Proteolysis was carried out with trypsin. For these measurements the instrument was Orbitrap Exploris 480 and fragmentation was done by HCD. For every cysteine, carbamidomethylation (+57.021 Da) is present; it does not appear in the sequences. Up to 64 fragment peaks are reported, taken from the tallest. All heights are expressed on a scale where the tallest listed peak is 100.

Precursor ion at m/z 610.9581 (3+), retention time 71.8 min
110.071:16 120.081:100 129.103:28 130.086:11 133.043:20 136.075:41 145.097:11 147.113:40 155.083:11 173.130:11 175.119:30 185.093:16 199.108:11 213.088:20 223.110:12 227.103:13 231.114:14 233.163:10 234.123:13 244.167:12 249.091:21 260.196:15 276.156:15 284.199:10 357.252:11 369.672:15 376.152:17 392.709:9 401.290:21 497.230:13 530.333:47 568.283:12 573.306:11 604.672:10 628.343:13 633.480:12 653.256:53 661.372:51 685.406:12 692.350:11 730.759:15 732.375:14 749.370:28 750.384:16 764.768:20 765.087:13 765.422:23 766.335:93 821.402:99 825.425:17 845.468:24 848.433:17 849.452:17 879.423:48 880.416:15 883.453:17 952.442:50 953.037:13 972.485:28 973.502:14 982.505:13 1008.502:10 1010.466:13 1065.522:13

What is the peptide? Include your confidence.
  GEHEEAILMCMEIIR, probability 0.99

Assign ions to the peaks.
175.119 y1+ | 401.290 y3+ | 530.333 y4+ | 661.372 y5+ | 821.402 y6+ | 952.442 y7+ | 1065.522 y8+ | 653.256 b6+ | 766.335 b7+ | 879.423 b8+ | 1010.466 b9+ | 110.071 immonium H | 133.043 immonium C(cam)

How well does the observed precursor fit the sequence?
Against the calculated m/z of 610.9564, the error is +2.8 ppm.

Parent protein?
General transcription factor IIIC, polypeptide 3 (Gtf3c3, Q3TMP1), residues 159 to 173.

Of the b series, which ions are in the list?
b6, b7, b8 and b9.